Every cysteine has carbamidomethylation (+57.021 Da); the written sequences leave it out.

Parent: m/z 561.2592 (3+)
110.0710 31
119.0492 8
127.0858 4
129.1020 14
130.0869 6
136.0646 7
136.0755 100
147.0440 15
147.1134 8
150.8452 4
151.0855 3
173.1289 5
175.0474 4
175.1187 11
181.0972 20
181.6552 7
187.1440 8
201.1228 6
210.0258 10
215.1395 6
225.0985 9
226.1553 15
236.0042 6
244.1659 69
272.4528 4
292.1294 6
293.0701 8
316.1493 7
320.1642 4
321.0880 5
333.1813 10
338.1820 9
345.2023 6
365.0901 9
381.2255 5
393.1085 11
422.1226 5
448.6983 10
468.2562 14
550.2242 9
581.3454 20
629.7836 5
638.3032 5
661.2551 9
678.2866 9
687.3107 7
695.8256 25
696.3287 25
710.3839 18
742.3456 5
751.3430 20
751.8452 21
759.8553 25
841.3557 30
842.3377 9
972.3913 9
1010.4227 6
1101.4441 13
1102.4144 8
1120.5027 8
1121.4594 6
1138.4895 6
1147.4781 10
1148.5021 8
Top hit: YQDRYDMELSHPK (secure)
Formula: C73H108N20O24S
Calculated mass: 1680.7566 Da
Matched intensity: 65%
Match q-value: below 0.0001
Neutral mass: 1680.756 Da
Identified fragments: imm. H at 110.0710; y1-H2O at 129.1020; y1-NH3 at 130.0869; imm. Y at 136.0755; y1 at 147.1134; internal-LS-CO at 173.1289; internal-LS at 201.1228; internal-SH at 225.0985; y2-H2O at 226.1553; y2 at 244.1659; b2 at 292.1294; internal-LSH at 338.1820; y3 at 381.2255; y4 at 468.2562; internal-DRYD at 550.2242; y5 at 581.3454; y11-NH3++ at 687.3107; y11++ at 695.8256; y11++ isotope at 696.3287; y6 at 710.3839; y12-NH3++ at 751.3430; y12-NH3++ isotope at 751.8452; y12++ at 759.8553; b6 at 841.3557; b7 at 972.3913; b8 at 1101.4441

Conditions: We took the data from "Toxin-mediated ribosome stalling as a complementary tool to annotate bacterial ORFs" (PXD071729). Source organism: Mycobacterium tuberculosis H37Rv. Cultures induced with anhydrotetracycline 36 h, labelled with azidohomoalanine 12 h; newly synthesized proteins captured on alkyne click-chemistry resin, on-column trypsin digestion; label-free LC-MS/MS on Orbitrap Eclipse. Digestion: trypsin. The data come from Orbitrap Eclipse.